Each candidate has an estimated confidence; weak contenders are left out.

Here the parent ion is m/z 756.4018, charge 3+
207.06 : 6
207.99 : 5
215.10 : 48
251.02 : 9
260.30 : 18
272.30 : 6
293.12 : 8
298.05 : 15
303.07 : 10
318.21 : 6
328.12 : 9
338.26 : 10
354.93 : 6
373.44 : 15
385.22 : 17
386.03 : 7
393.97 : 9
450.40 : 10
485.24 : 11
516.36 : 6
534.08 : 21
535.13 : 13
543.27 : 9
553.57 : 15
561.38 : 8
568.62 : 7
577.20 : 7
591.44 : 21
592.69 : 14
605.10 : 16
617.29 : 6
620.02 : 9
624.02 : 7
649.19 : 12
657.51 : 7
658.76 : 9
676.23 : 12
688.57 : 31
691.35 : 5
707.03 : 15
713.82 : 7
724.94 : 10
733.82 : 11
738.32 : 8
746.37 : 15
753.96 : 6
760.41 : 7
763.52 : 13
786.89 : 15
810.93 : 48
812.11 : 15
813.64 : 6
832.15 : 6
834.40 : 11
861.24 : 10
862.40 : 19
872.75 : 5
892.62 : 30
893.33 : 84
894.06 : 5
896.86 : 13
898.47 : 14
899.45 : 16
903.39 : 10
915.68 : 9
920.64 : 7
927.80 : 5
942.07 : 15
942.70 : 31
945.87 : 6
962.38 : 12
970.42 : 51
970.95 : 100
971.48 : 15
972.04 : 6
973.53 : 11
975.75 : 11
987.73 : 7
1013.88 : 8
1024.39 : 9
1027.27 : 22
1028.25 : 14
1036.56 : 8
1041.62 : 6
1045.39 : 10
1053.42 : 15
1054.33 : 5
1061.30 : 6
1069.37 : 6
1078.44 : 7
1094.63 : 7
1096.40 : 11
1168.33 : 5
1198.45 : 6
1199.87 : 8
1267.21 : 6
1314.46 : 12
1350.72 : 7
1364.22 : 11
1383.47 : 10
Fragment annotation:
mz,ion
215.10,b2
260.30,y2
272.30,y5^2
328.12,b3
373.44,y3
385.22,b4
543.27,y5
591.44,b11-H2O^2
649.19,b12^2
810.93,y15^2
892.62,y16^2
898.47,b17^2
942.07,y17^2
970.95,y18^2
1027.27,y19^2
1061.30,b20^2
1094.63,b10-H2O
Top hit: DVLGVYDRPPSPSEPDAVLLK [0.99]
Precursor mass error: -0.4 ppm
Bond coverage: 11 of 20
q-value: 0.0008
Measured neutral mass: 2266.184 Da
Termini: one end was not made by the enzyme

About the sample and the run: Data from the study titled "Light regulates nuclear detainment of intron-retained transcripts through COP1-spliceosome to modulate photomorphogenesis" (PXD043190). The sample was obtained from Arabidopsis thaliana. The sample: genotype: DCS6 overexpression (YFP tag); treatment: immunoprecipitation bait DCS6 (YFP tag). Digestion: trypsin. Instrument used: Orbitrap Fusion. Fragmentation used: HCD. The fragment scans are low resolution (about ±0.5 m/z).